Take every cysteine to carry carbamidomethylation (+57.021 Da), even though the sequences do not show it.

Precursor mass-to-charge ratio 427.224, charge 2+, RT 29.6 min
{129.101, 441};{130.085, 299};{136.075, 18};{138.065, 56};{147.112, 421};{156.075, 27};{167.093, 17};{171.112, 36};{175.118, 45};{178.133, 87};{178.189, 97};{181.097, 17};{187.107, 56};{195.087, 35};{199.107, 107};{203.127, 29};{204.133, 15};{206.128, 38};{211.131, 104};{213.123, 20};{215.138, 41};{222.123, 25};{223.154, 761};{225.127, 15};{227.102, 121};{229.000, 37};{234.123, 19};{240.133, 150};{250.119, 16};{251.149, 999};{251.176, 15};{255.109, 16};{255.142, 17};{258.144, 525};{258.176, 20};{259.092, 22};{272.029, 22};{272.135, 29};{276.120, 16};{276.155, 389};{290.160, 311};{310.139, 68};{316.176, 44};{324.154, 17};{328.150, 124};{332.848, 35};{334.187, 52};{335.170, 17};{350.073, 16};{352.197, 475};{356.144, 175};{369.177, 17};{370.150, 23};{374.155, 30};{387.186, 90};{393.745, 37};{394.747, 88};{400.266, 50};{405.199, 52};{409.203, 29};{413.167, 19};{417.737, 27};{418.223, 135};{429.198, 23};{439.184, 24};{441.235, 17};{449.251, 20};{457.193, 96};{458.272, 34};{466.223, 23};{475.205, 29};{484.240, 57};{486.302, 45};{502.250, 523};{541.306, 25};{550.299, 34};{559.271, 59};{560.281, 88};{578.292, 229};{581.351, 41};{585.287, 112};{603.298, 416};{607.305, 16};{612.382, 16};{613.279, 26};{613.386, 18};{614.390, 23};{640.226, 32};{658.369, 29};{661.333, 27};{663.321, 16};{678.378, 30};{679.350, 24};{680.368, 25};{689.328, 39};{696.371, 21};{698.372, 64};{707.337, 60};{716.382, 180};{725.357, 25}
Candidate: HLTPEEK
Confidence: 99%
PTMs: none | Formula: C37H60N10O13 | Theoretical neutral mass: 852.4341 Da | Share of listed intensity explained: 75% | Backbone bonds with an ion: 6 of 6 | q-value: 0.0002 | Measured neutral mass: 852.433 Da | Order taken from the database: none
Annotated peaks:
* 129.101 = y1-H2O
* 130.085 = y1-NH3
* 147.112 = y1
* 171.112 = TP-CO internal
* 181.097 = TP-H2O internal
* 199.107 = TP internal
* 215.138 = LT internal
* 223.154 = a2
* 225.127 = b4 2+
* 227.102 = PE internal
* 251.149 = b2
* 258.144 = y2-H2O
* 259.092 = EE internal
* 276.155 = y2
* 310.139 = TPE-H2O internal
* 328.150 = TPE internal
* 334.187 = b3-H2O
* 352.197 = b3
* 356.144 = PEE internal
* 387.186 = y3-H2O
* 405.199 = y3
* 418.223 = precursor-H2O 2+
* 441.235 = LTPE internal
* 449.251 = b4
* 457.193 = TPEE internal
* 484.240 = y4-H2O
* 502.250 = y4
* 550.299 = a5
* 560.281 = b5-H2O
* 578.292 = b5
* 585.287 = y5-H2O
* 603.298 = y5
* 689.328 = b6-H2O
* 698.372 = y6-H2O
* 707.337 = b6
* 716.382 = y6

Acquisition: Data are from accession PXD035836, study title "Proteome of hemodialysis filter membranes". Sample origin: Homo sapiens. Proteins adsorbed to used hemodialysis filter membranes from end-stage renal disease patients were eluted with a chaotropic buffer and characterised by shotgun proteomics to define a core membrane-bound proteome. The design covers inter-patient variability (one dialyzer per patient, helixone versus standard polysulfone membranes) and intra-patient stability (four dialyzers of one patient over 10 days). Sample details: material: hemodialysis membrane eluate; clinical group: end stage renal disease; treatment: hemodialysis; extract: chaotropic buffer elution; method: Orbitrap Fusion Lumos. The proteins were cleaved with trypsin. Which fragmentation method? HCD.